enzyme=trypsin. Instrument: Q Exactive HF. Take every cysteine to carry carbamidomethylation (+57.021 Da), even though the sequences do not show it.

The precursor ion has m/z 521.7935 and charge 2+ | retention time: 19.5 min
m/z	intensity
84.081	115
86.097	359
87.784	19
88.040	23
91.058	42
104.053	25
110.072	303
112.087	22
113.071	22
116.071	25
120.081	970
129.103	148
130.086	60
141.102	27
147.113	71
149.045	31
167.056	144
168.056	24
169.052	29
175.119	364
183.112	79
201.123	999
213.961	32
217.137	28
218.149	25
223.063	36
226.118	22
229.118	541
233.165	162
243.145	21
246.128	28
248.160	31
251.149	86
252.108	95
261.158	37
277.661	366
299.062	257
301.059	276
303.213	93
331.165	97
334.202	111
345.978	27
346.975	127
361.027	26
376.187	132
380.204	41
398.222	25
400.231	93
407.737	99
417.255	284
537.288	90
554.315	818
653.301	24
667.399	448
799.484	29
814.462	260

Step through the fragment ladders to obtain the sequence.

The precursor is at m/z 521.7935, its charge is 2+, and its neutral mass is 1041.572 Da.

The y ions, taken from the C-terminus, build up from water plus a proton (19.018):
y1 175.119: +156.101 = R
y2 303.213: +128.094 = K
y3 417.255: +114.042 = N
y4 554.315: +137.060 = H
y5 667.399: +113.084 = L/I
y6 814.462: +147.063 = F
The gap from the last y ion to the whole peptide (MH+) is 228.12, which corresponds to a mass that would fit D + L/I, or E + V

b fragments, read from the N-terminus, starting with one proton (1.007):
b2 229.118: +228.111 = a mass that would fit D + L/I, or E + V, or M + P
b3 376.187: +147.069 = F

So far the sequence reads {228.111}FLHNKR, with masses in place of the unread parts. L is written for L/I.

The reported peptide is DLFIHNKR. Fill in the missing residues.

DL weighs 228.111, for the gap of 228.111.
Whole peptide: calculated 1041.572 Da, measured 1041.572.

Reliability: secure, 99%
Peak labels:
a2: 201.123
F immonium: 120.081
y4: 554.315
b2: 229.118
y5: 667.399
y4(2+): 277.661
y1: 175.119
L/I immonium: 86.097
H immonium: 110.072
y3: 417.255
y6: 814.462
int LF-CO: 233.165
b3: 376.187
K-NH3 immonium: 84.081
y5(2+): 334.202
y6(2+): 407.737
int HN: 252.108
y3-NH3: 400.231
y2: 303.213
y4-NH3: 537.288
int IH: 251.149
int HNK: 380.204
int LF: 261.158
a1: 88.040
R-NH3 immonium: 112.087
int NK: 243.145